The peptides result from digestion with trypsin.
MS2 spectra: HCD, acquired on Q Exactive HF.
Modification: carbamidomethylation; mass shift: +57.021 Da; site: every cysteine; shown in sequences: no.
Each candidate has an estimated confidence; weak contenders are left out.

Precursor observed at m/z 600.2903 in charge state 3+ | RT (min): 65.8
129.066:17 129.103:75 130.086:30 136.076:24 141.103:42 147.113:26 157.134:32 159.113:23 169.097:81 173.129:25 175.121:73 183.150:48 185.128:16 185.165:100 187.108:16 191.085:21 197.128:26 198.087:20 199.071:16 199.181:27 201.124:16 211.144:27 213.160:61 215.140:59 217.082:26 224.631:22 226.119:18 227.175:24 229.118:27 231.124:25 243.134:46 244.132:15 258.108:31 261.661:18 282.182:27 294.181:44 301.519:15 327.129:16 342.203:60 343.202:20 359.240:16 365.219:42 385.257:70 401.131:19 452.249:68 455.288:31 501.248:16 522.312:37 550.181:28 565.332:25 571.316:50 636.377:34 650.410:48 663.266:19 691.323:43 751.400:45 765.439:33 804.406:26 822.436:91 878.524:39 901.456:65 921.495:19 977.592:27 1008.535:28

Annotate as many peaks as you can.
m/z 822.436: y8
m/z 129.103: y1-H2O
m/z 452.249: y4
m/z 751.400: y7
m/z 294.181: y2
m/z 365.219: y3
m/z 636.377: y6
m/z 258.108: int ADA
m/z 130.086: y1-NH3
m/z 1008.535: y10
m/z 550.181: b5
m/z 147.113: y1
m/z 565.332: y5
m/z 191.085: a2
m/z 663.266: b6
m/z 921.495: y9

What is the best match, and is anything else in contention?
MSDDTLQSVADAISAFK
Probability: 0.99

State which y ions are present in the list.
y1, y2, y3, y4, y5, y6, y7, y8, y9 and y10.